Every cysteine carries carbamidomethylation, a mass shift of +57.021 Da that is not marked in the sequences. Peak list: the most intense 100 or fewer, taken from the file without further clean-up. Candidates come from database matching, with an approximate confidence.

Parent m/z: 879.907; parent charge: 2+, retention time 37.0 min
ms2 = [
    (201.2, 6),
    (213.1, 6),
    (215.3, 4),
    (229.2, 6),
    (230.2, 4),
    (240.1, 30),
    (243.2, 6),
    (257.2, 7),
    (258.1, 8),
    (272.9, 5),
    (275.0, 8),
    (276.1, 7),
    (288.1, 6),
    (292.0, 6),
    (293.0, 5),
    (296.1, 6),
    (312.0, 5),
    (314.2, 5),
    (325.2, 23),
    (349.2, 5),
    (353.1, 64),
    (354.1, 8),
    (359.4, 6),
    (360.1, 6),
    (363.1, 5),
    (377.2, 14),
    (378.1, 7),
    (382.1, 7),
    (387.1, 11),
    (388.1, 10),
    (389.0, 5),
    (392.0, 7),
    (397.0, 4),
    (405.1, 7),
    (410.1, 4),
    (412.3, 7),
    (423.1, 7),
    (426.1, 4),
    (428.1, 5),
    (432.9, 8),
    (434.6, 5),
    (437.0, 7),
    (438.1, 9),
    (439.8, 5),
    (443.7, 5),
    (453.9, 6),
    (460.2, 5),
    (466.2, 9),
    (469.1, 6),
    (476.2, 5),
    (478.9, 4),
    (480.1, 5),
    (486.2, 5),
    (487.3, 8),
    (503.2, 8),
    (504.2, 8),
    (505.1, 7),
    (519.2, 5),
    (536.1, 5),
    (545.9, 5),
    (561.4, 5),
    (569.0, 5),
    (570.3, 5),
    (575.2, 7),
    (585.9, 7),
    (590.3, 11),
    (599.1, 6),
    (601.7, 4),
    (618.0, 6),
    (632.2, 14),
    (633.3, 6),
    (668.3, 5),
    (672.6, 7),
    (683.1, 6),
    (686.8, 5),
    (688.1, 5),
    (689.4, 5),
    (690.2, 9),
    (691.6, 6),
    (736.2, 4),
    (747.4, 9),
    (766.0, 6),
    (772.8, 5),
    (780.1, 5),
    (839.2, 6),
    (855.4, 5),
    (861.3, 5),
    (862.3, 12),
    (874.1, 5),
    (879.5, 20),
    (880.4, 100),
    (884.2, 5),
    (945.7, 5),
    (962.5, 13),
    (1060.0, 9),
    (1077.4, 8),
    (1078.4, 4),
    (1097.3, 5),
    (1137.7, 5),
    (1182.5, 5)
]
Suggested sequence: [-17.0265]-QQLLSEDTNDEDIQK 0.99
PTMs: cyclisation to pyroglutamate on the N-terminus | Formula: C72H115N19O32 | Calculated monoisotopic mass: 1757.7956 Da | Share of listed intensity explained: 29% | Backbone bonds with an ion: 10 of 14 | Observed mass: 1757.799 Da | Stretches of unproven order: Q1-Q2, S5-E6, D12-I13, Q14-K15
Fragment assignments:
m/z 275.0: y(2) +QK
m/z 503.2: y(4) +DI
m/z 632.2: y(5) +E
m/z 747.4: y(6) +D
m/z 861.3: y(7) +N
m/z 962.5: y(8) +T
m/z 1077.4: y(9) +D
m/z 240.1: b(2) +[-17.0265]-QQ
m/z 353.1: b(3) +L
m/z 466.2: b(4) +L
m/z 257.2: y(2)-H2O
m/z 258.1: y(2)-NH3
m/z 486.2: y(4)-NH3
m/z 536.1: b(5)-NH3
m/z 325.2: a(3)
m/z 438.1: a(4)
m/z 354.1: b(3) iso1
m/z 633.3: y(5) iso1
m/z 1078.4: y(9) iso1

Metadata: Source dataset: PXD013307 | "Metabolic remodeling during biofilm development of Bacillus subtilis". Taxon: Bacillus subtilis subsp. subtilis NCIB 3610 = ATCC 6051 = DSM 10. The sample: strain: NCIB 3610; material: pellicle biofilm cells; time: 32 h. Protease: trypsin. Fragmentation mode: HCD. Fragments were measured at unit resolution, so match them within 0.5 m/z.